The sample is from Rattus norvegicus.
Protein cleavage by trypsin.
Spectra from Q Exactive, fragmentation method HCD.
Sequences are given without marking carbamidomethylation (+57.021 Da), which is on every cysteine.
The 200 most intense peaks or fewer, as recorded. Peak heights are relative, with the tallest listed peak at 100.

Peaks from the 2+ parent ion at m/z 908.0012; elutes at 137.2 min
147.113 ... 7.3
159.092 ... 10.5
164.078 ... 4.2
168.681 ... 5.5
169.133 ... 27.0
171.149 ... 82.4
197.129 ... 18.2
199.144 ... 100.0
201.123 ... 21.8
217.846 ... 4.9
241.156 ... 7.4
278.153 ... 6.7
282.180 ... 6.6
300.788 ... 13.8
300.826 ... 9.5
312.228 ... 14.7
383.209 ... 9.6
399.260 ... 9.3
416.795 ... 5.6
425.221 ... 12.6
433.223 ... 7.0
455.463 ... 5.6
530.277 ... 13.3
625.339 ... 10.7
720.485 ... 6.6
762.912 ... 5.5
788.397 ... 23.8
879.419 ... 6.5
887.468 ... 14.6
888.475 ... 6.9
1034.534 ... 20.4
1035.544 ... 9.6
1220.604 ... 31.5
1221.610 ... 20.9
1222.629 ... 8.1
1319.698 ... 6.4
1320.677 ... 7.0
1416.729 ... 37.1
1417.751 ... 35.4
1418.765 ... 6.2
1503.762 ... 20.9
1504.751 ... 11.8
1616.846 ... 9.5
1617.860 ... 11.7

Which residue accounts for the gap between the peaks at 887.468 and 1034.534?
Peak-to-peak difference 147.066; matches phenylalanine (F), residue mass 147.068.

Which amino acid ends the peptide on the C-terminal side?
K, lysine.

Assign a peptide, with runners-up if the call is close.
VVLSPVWFVYSLFMK
Chance of being right: 99%
Competing matches: nothing close

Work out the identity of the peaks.
147.113 -> y1 | 159.092 -> imm(W) | 169.133 -> internal-PV-CO | 171.149 -> a2 | 197.129 -> internal-PV | 199.144 -> b2 | 201.123 -> internal-LS | 278.153 -> y2 | 312.228 -> b3 | 383.209 -> internal-PVW | 399.260 -> b4 | 425.221 -> y3 | 433.223 -> internal-VWF | 530.277 -> internal-PVWF | 625.339 -> y5 | 788.397 -> y6 | 887.468 -> y7 | 888.475 -> y7 M+1 | 1034.534 -> y8 | 1035.544 -> y8 M+1 | 1220.604 -> y9 | 1221.610 -> y9 M+1 | 1319.698 -> y10 | 1416.729 -> y11 | 1503.762 -> y12 | 1616.846 -> y13 | 1617.860 -> y13 M+1

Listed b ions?
b2, b3 and b4.

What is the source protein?
NADH-cytochrome b5 reductase 3 (Cyb5r3, P20070), residues 11 to 25.